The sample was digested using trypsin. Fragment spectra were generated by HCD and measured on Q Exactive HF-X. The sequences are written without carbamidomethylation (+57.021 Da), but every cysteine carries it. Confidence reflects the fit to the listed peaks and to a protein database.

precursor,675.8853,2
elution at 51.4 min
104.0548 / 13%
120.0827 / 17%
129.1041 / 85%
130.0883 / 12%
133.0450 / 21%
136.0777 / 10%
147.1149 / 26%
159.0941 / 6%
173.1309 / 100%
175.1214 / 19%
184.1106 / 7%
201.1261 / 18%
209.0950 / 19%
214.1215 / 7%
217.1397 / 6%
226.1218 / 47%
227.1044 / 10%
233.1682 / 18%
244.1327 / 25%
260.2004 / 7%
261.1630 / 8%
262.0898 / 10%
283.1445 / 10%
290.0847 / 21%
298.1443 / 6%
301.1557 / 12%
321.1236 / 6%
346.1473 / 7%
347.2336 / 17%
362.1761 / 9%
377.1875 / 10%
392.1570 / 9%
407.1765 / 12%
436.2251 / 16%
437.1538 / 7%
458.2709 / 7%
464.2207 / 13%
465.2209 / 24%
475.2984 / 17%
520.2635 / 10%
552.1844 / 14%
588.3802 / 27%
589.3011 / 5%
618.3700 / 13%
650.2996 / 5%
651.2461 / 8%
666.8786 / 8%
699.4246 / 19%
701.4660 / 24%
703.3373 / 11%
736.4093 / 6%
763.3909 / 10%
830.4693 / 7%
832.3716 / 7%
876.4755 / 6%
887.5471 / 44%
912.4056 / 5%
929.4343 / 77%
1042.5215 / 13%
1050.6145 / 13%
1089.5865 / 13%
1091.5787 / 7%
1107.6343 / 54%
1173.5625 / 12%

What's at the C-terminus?
Lysine [K].

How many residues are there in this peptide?
Peptide length = 11 residues.

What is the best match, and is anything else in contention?
1. DKGYWIIQSIK - 99%

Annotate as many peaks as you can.
129.1041: y1-H2O, 130.0883: y1-NH3, 136.0777: imm Y, 147.1149: y1, 159.0941: imm W, 226.1218: b2-H2O, 227.1044: b2-NH3, 244.1327: b2, 260.2004: y2, 283.1445: b3-H2O, 301.1557: b3, 347.2336: y3, 407.1765: int(GYW), 436.2251: a4, 458.2709: y4-NH3, 464.2207: b4, 475.2984: y4, 520.2635: int(GYWI), 588.3802: y5, 618.3700: y10^2, 650.2996: b5, 666.8786: parent-H2O^2, 701.4660: y6, 763.3909: b6, 876.4755: b7, 887.5471: y7, 1050.6145: y8, 1107.6343: y9
Probably mixed in: SICEFDVMLPENNYHR (3+, m/z 675.31): 175.1214: y1, 201.1261: b2, 703.3373: y5, 929.4343: y7, 1042.5215: y8, 1173.5625: y9